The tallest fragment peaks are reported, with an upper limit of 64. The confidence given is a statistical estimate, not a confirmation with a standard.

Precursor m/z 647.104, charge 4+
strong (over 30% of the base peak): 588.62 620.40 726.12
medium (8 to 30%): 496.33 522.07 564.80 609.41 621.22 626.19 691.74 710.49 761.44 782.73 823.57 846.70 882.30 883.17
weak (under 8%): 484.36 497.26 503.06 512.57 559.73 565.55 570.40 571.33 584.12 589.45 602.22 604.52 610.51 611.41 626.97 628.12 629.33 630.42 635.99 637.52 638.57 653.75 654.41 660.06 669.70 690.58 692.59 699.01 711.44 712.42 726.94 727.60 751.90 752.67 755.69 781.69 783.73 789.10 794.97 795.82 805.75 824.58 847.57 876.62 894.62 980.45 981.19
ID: TKPVTGNLRPE(cam)EALQALTIYEGK (confidence 25%); else (cam)-TKPVTGNLRPEEALQALTIYEGK (confidence 20%); else TKPVTGNLRPEE(cam)ALQALTIYEGK (confidence 10%); else TK(cam)PVTGNLRPEEALQALTIYEGK (confidence 10%)
The doubt is over which residue is modified.
Neutral mass: 2584.387 Da
Marked peaks for the leading candidate: 496.33 = y4, 497.26 = y4 13C, 522.07 = b14+++, 564.80 = b15+++, 588.62 = b16+++, 609.41 = y5, 610.51 = y5 13C, 626.19 = b11++ or b17+++, 710.49 = y6, 711.44 = y6 13C, 726.12 = b13++, 761.44 = y13++, 782.73 = b14++, 823.57 = y7, 824.58 = y7 13C, 846.70 = b15++, 876.62 = y8-H2O, 882.30 = b16++, 894.62 = y8

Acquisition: Sample origin: Mus musculus. Sample conditions: run type: fraction series; material: brain; extract: whole proteome, in-gel tryptic digest; fraction: 1. Proteins were cut into peptides with trypsin. Instrument: LTQ Orbitrap (fragmentation by CID). Expect fragment mass errors of up to 0.5 m/z.